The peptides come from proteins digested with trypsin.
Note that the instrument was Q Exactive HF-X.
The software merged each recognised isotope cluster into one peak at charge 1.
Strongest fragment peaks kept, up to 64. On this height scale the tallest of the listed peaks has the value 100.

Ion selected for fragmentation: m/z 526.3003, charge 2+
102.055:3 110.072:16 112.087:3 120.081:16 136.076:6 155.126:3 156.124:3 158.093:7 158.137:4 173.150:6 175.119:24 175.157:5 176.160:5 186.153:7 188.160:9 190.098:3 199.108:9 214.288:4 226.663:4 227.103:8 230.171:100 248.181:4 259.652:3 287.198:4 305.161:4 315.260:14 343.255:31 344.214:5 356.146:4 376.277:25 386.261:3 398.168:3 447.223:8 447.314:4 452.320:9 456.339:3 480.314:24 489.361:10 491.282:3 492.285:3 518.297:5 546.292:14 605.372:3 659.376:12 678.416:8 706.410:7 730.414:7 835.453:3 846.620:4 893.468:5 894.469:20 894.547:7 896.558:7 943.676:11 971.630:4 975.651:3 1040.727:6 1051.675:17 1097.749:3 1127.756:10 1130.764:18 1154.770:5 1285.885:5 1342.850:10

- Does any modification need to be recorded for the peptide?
  Yes, the following: a TMT 6/10/11-plex tag on the N-terminus and carbamidomethylation on C2.

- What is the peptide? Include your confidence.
  [TMT6plex]-GC[Carbamidomethyl]VLAFR
Probability: 98%

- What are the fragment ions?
  imm. R-NH3 112.087; imm. F 120.081; y1-NH3 158.093; y1 175.119; intact tag 230.171; y2-NH3 305.161; b2 447.223; a3 518.297; b3 546.292; y5 605.372; b4 659.376; b5 730.414

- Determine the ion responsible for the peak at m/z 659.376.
  The peak at m/z 659.376 is the ion b4, which here means the first 4 residues (GCVL), charge 1+.